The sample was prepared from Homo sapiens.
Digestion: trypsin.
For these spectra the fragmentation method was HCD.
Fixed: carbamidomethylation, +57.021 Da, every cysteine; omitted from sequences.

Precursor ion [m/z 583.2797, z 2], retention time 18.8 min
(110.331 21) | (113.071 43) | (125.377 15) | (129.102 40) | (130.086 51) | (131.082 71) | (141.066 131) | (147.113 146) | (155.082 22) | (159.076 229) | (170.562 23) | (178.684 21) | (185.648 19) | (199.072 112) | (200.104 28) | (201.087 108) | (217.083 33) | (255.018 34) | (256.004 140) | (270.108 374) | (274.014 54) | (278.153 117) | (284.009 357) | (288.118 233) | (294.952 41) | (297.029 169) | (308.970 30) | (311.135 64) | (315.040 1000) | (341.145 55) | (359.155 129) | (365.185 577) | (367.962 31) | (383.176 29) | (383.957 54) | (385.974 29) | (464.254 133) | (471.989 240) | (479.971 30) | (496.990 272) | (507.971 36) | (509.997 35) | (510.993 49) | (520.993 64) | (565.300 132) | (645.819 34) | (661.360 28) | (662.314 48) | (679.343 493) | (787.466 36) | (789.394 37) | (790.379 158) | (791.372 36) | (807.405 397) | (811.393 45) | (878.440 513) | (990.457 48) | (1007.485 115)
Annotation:
mz,ion
147.113,y1
278.153,y2
365.185,y3
464.254,y4
565.300,y5
679.343,y6
807.405,y7
878.440,y8
1007.485,y9
159.076,b2
288.118,b3
359.155,b4
129.102,y1-H2O
130.086,y1-NH3
662.314,y6-NH3
789.394,y7-H2O
790.379,y7-NH3
990.457,y9-NH3
141.066,b2-H2O
270.108,b3-H2O
341.145,b4-H2O
131.082,a2
199.072,int(SE-H2O)
200.104,int(AQ)
201.087,int(EA)
217.083,int(SE)
Best hit: ASEAQNTVSMK (0.99)
PTMs: none
Elemental formula: C46H80N14O19S
Theoretical neutral mass: 1164.5445 Da
Precursor mass error: +0.3 ppm
Matched intensity: 59%
Protein match: Coiled-coil domain-containing protein 33 (CCDC33, Q8N5R6)
Protein positions: 682-692
Protein's organism: Homo sapiens
Order taken from the database: A1-S2